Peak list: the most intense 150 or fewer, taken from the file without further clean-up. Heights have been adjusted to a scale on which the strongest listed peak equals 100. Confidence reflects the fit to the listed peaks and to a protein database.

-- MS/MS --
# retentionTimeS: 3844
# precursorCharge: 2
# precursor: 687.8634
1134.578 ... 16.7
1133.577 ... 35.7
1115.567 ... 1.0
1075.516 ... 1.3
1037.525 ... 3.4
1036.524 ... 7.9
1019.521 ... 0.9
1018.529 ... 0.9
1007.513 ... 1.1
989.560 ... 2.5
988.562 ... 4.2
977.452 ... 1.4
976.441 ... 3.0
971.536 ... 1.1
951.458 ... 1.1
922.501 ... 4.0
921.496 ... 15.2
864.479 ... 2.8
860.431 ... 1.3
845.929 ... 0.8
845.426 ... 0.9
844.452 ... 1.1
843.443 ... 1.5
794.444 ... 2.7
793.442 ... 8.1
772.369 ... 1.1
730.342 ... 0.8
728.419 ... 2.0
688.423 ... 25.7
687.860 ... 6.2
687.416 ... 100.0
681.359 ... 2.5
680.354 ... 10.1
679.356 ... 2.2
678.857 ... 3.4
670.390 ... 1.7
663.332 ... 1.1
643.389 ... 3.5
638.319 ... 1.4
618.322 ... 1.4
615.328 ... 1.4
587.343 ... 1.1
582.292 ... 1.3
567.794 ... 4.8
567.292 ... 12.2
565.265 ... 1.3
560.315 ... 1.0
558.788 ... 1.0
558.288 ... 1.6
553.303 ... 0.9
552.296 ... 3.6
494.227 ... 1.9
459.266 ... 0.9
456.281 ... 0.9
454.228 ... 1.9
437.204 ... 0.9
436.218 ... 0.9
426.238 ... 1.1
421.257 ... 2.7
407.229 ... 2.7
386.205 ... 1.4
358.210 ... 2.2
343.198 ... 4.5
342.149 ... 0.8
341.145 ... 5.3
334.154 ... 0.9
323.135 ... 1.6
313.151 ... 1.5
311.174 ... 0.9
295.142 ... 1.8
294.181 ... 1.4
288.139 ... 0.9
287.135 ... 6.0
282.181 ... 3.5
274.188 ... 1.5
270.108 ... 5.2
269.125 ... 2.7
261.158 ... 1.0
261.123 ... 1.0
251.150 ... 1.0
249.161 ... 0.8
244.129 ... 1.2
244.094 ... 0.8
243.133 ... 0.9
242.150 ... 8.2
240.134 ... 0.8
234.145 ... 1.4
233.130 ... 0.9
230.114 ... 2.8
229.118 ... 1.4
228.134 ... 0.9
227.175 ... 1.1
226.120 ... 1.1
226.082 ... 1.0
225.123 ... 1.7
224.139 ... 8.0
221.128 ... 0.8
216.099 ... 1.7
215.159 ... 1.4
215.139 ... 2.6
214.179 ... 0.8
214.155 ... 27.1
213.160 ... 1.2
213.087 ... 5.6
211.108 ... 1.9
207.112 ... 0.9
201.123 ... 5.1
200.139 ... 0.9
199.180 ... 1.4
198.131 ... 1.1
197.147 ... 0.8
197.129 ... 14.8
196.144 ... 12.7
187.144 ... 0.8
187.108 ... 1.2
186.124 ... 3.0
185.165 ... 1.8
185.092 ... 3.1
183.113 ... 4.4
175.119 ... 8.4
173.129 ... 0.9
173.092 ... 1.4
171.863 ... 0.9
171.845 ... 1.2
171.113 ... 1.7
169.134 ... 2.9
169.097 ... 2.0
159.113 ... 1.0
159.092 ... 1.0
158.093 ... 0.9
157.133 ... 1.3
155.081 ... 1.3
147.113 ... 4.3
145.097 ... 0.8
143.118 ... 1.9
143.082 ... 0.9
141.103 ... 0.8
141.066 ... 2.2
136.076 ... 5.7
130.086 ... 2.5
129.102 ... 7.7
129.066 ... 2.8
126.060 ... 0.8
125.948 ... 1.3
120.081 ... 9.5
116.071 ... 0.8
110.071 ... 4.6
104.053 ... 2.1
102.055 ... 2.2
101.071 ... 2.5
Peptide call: QLPDGAIQMFVR
Estimated confidence: very high
Formula: C61H99N17O17S
Calculated monoisotopic mass: 1373.7126 Da
Share of listed intensity explained: 44%
Cleavages seen: 10 of 11
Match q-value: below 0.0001
Neutral mass: 1373.712 Da
Stretches of unproven order: Q1-L2
Explained peaks:
101.071 → a1
104.053 → immonium M
120.081 → immonium F
129.066 → int. GA
158.093 → y1-NH3
175.119 → y1
185.092 → int. PD-CO
213.087 → int. PD
214.155 → a2
215.159 → a2 M+1
224.139 → b2-H2O
225.123 → b2-NH3
242.150 → b2
244.094 → int. DGA
270.108 → int. PDG
274.188 → y2
341.145 → int. PDGA
342.149 → int. PDGA M+1
421.257 → y3
426.238 → a4
436.218 → b4-H2O
437.204 → b4-NH3
454.228 → b4
494.227 → b5-NH3
552.296 → y4
553.303 → y4 M+1
558.288 → y10-H2O 2+
558.788 → y10-H2O 2+ M+1
565.265 → b6-NH3
567.292 → y10 2+
567.794 → y10 2+ M+1
582.292 → b6
663.332 → y5-NH3
678.857 → precursor-H2O 2+
679.356 → precursor-H2O 2+ M+1
680.354 → y5
681.359 → y5 M+1
687.860 → precursor 2+
793.442 → y6
794.444 → y6 M+1
864.479 → y7
921.496 → y8
922.501 → y8 M+1
1036.524 → y9
1037.525 → y9 M+1
1115.567 → y10-H2O
1133.577 → y10
1134.578 → y10 M+1

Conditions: Sample from Maribacter sp. MAR_2009_72. Sample conditions: strain: MAR_2009_72 (DSM 29384); material: cells; medium: HaHa_100V with 0.3 g/L casamino acids; treatment: galactose; dose: 2 g/L; time: harvest at OD600 0.25. Peptides were produced with trypsin as the protease. Fragment spectra were generated by HCD and measured on Q Exactive HF.